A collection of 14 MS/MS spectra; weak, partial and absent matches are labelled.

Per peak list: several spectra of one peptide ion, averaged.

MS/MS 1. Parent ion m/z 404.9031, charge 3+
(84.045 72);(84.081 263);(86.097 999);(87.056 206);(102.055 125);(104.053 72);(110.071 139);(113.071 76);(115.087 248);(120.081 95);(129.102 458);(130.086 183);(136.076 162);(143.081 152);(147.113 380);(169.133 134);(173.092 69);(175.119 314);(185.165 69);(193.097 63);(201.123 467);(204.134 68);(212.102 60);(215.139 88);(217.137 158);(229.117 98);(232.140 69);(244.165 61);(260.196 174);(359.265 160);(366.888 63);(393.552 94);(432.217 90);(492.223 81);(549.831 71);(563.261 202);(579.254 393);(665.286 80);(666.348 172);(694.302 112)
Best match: NPNTGKEIVIK, 99%
Matched intensity: 46%
Protein's organism: Escherichia coli
Fragment assignments: 84.05 is imm E-H2O, 84.08 is imm K-NH3, 86.10 is imm L/I, 87.06 is a1, 102.06 is imm E, 129.10 is y1-H2O, 130.09 is y1-NH3, 147.11 is y1, 212.10 is b2, 260.20 is y2, 359.27 is y3, 366.89 is y10^3, 549.83 is y10^2

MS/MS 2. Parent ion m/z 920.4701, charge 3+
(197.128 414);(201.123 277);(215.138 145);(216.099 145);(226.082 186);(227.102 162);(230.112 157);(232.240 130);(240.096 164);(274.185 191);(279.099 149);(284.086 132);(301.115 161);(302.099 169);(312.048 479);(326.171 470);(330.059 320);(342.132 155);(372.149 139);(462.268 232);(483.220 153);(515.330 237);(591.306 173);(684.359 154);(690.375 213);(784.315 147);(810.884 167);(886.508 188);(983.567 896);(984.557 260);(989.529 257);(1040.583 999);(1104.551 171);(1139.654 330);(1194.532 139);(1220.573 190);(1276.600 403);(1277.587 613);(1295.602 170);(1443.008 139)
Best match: NEQESALHN(+0.98)GLTPVEVGPGNTVQIVR, 85%; something else, 15%
Matched intensity: 57%
Fragment assignments: 197.13 is internal PV, 201.12 is internal TV, 215.14 is internal LT, 216.10 is a2, 226.08 is b2-H2O, 274.19 is y2, 326.17 is internal PVE, 372.15 is b3, 515.33 is y4, 810.88 is b15^2, 886.51 is y8, 983.57 is y9, 984.56 is y9 iso1, 1040.58 is y10, 1139.65 is y11, 1194.53 is b11, 1277.59 is b12-H2O, 1295.60 is b12

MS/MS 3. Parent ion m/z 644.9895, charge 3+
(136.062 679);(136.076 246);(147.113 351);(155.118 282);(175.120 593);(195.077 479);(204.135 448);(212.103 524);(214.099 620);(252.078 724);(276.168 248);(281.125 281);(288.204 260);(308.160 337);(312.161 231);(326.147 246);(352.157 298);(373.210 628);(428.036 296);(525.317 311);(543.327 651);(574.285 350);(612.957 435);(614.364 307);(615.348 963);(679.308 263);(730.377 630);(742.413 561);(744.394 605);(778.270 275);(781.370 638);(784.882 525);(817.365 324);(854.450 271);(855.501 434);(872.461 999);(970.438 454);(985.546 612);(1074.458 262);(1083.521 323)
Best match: NPSISTHLLGSNASS(+79.97)VIR, 55%; NPSISTHLLGSNAS(+79.97)SVIR, 35%
Protein's organism: Escherichia coli
Fragment assignments under the best match: 175.12 is y1, 195.08 is b2-NH3, 212.10 is b2, 281.13 is b3-H2O, 288.20 is y2, 326.15 is internal STH, 543.33 is y5-H3PO4, 614.36 is y6-H3PO4, 872.46 is y9-H3PO4, 970.44 is y9, 985.55 is y10-H3PO4, 1083.52 is y10

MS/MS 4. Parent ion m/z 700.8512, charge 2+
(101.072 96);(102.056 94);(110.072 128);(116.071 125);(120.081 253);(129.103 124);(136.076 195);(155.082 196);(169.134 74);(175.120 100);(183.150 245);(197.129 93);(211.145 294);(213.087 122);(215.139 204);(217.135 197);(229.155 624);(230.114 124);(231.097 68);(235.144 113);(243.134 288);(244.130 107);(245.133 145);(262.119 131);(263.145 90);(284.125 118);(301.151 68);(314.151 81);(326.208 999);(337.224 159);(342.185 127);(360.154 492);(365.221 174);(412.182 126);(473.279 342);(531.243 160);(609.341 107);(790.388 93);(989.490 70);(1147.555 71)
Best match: PGVGTAQAAMDQVR, 90%
Matched intensity: 8%
Protein's organism: Escherichia coli
Fragment assignments: 101.07 is imm Q, 155.08 is b2, 175.12 is y1, 790.39 is y7, 989.49 is y9, 1147.56 is y11

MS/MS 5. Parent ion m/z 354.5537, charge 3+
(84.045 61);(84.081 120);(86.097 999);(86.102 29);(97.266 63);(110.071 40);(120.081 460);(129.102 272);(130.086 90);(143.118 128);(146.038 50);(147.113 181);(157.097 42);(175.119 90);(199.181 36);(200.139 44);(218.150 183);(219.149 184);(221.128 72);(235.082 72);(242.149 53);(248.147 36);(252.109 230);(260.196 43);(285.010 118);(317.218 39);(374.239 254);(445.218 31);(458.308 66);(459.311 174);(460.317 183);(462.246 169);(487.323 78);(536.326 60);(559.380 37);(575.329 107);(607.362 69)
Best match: NHPLLLGVAK, 99%
Matched intensity: 59%
Protein's organism: Escherichia coli
Fragment assignments: 84.08 is imm K-NH3, 86.10 is imm L/I, 110.07 is imm H, 129.10 is y1-H2O, 130.09 is y1-NH3, 147.11 is y1, 157.10 is internal GV, 200.14 is y2-H2O, 218.15 is y2, 235.08 is b2-NH3, 252.11 is b2, 317.22 is y3, 374.24 is y4, 445.22 is b4-NH3, 462.25 is b4, 487.32 is y5, 575.33 is b5

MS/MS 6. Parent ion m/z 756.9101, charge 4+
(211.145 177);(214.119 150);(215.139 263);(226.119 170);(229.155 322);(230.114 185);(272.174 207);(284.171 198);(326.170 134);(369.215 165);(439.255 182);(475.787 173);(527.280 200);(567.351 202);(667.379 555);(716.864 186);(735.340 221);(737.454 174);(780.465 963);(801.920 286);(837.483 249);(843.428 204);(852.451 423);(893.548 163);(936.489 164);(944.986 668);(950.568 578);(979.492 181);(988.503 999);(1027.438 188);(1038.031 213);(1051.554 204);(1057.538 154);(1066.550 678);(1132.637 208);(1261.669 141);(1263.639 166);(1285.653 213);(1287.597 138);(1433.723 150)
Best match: NVKPDILIGVSGQTGLFTEEIIREMHK, 99%
Matched intensity: 67%
Protein's organism: Escherichia coli
Fragment assignments: 214.12 is b2, 230.11 is internal QT, 284.17 is y2, 326.17 is internal PDI, 439.26 is internal PDIL, 475.79 is b9^2, 667.38 is b6, 716.86 is y11^2, 780.47 is b7, 801.92 is y13^2, 843.43 is y14-H2O^2, 852.45 is y14^2, 893.55 is b8, 944.99 is y16^2, 950.57 is b9, 979.49 is y17-H2O^2, 988.50 is y17^2, 1038.03 is y18^2, 1057.54 is y19-H2O^2, 1066.55 is y19^2, 1285.65 is y10

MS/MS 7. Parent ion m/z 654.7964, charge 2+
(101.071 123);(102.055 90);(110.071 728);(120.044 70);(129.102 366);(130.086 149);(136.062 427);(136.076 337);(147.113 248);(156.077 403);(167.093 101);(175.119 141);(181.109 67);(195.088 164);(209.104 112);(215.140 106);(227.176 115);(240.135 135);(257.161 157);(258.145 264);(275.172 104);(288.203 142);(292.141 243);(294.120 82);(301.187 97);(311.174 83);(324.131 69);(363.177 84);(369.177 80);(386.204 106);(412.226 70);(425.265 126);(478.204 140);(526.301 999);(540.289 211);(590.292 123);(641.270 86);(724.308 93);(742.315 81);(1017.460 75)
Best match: PGHADYTYEQK, 99%
Matched intensity: 48%
Protein's organism: Escherichia coli
Fragment assignments: 101.07 is imm Q, 102.06 is imm E, 110.07 is imm H, 129.10 is y1-H2O, 130.09 is y1-NH3, 136.08 is imm Y, 147.11 is y1, 257.16 is y2-H2O, 258.15 is y2-NH3, 275.17 is y2, 292.14 is b3, 324.13 is internal HAD, 363.18 is b4, 386.20 is y3-H2O, 478.20 is b5, 641.27 is b6, 724.31 is b7-H2O, 742.32 is b7, 1017.46 is y8

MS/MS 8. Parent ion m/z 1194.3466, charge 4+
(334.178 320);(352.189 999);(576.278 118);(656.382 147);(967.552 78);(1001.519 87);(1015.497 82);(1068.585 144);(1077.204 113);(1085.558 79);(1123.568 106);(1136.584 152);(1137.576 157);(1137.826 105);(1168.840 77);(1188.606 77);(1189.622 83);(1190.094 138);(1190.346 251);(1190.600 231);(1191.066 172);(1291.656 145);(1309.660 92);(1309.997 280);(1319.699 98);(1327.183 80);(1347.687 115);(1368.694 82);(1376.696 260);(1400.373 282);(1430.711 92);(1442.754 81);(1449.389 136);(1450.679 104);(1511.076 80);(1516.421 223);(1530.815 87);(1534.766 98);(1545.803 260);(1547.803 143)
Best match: NLSN(+0.98)FASLGSEC(+57.02)TVDRELKALAQAMHQAGKPLGFMC(+57.02)IAPAMLPK, 40%; N(+0.98)LSNFASLGSEC(+57.02)TVDRELKALAQAMHQAGKPLGFMC(+57.02)IAPAMLPK, 20%; something else, 40%
Fragment assignments under the best match: 656.38 is y6, 1015.50 is b28^3, 1077.20 is b30^3, 1137.58 is y42^4, 1137.83 is y42^4 iso1, 1190.09 is prec-NH3^4, 1190.35 is prec-NH3^4 iso1, 1190.60 is y22-NH3^2, 1309.66 is y36^3, 1310.00 is y36^3 iso1, 1511.08 is b42^3, 1516.42 is y42^3, 1545.80 is y14

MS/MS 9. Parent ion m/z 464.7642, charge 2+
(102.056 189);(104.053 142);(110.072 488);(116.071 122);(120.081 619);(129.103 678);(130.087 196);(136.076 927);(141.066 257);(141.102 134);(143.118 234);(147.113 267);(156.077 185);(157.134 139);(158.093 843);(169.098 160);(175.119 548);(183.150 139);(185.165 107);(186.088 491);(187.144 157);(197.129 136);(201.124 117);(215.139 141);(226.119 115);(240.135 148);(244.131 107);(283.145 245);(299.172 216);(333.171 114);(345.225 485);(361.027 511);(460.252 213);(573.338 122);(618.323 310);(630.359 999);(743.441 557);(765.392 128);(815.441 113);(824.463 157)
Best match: NALGIDAVR, 99%
Matched intensity: 37%
Fragment assignments: 158.09 is a2, 175.12 is y1, 186.09 is b2, 299.17 is b3, 345.23 is y3, 460.25 is y4, 573.34 is y5, 630.36 is y6, 743.44 is y7

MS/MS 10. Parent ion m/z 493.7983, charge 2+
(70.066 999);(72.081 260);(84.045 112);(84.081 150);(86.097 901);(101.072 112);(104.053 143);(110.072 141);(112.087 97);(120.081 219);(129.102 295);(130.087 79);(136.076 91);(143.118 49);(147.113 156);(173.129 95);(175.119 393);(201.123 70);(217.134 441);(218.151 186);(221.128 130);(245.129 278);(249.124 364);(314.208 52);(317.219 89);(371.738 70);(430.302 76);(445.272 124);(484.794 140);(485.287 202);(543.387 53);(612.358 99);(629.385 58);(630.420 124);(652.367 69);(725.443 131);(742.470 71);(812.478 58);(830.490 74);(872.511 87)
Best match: PFLNALRR, 99%
Matched intensity: 60%
Protein's organism: Escherichia coli
Fragment assignments: 70.07 is imm P, 86.10 is imm L/I, 112.09 is imm R-NH3, 120.08 is imm F, 175.12 is y1, 217.13 is a2, 245.13 is b2, 371.74 is y6^2, 445.27 is y7^2, 484.79 is prec-H2O^2, 485.29 is prec-NH3^2, 612.36 is y5-NH3, 629.39 is y5, 725.44 is y6-NH3, 742.47 is y6, 812.48 is b7, 872.51 is y7-NH3

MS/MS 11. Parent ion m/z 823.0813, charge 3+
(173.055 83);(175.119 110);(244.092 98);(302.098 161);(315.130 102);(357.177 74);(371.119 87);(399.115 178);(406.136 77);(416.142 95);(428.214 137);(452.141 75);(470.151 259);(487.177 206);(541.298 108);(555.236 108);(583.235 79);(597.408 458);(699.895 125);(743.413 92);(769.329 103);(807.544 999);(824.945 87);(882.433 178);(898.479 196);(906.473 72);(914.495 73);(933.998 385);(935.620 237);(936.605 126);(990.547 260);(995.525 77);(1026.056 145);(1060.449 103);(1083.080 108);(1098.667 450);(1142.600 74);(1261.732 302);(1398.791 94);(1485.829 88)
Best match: N(+0.98)GEN(+0.98)ALAFYSHYYQPLPLVLR, 99%
Matched intensity: 66%
Protein's organism: Escherichia coli
Fragment assignments: 173.06 is b2, 175.12 is y1, 302.10 is b3, 399.12 is b4-H2O, 470.15 is b5-H2O, 583.24 is b6-H2O, 597.41 is y5, 699.90 is y11^2, 743.41 is y12^2, 807.54 is y7, 824.95 is y13^2, 898.48 is y14^2, 934.00 is y15^2, 990.55 is y16^2, 1026.06 is y17^2, 1098.67 is y9, 1261.73 is y10, 1398.79 is y11, 1485.83 is y12

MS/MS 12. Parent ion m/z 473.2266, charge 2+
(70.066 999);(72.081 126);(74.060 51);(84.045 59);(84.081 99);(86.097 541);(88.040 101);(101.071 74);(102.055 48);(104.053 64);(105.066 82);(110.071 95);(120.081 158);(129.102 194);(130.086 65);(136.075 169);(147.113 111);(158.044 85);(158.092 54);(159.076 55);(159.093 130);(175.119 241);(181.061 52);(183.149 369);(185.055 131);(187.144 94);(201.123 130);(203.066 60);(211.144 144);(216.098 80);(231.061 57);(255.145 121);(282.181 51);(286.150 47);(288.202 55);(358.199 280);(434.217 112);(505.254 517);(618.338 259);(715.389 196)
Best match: N(+0.98)DPLAMQR, 99%
Matched intensity: 66%
Protein's organism: Escherichia coli
Fragment assignments: 70.07 is imm P, 84.05 is imm Q-NH3, 86.10 is imm L/I, 88.04 is a1, 101.07 is imm Q, 104.05 is imm M, 158.09 is y1-NH3, 175.12 is y1, 183.15 is internal PL-CO, 203.07 is a2, 211.14 is internal PL, 231.06 is b2, 282.18 is internal PLA, 286.15 is y2-NH3, 358.20 is y6^2, 434.22 is y3, 505.25 is y4, 618.34 is y5, 715.39 is y6

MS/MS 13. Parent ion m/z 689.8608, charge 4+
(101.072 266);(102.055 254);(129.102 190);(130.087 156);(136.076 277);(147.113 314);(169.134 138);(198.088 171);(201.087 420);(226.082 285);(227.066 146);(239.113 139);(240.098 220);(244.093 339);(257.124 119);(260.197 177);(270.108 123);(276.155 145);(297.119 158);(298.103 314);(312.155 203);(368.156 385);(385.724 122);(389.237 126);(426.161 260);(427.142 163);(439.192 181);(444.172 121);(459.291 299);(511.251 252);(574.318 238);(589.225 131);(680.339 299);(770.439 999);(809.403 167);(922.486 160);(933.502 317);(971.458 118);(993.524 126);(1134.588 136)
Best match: N(+0.98)RPESALAVTLARQDAEYPVDAQLK, 90%
Matched intensity: 46%
Fragment assignments: 101.07 is imm Q, 102.06 is imm E, 129.10 is y1-H2O, 130.09 is y1-NH3, 136.08 is imm Y, 147.11 is y1, 260.20 is y2, 312.16 is internal PVD, 385.72 is y7^2, 444.17 is internal QDAE, 459.29 is y4, 511.25 is internal PVDAQ, 574.32 is y5, 770.44 is y7, 933.50 is y8

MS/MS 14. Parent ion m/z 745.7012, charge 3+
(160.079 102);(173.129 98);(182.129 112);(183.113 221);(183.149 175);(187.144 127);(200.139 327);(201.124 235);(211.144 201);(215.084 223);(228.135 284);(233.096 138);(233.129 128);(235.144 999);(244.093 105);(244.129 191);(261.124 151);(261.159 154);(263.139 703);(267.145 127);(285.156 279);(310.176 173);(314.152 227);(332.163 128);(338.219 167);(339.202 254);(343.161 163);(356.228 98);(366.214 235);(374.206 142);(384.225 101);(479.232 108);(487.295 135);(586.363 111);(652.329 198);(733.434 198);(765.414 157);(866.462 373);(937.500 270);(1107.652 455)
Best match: MTVFITDLN(+0.98)DFATINEVYK, 90%
Matched intensity: 26%
Protein's organism: Escherichia coli
Fragment assignments: 215.08 is b2-H2O, 233.10 is b2, 310.18 is y2, 314.15 is b3-H2O, 332.16 is b3, 343.16 is internal NEV, 374.21 is y6-H2O^2, 479.23 is b4, 652.33 is y5, 765.41 is y6, 866.46 is y7, 937.50 is y8

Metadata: Sample from Escherichia coli. The peptide ions were fragmented by HCD.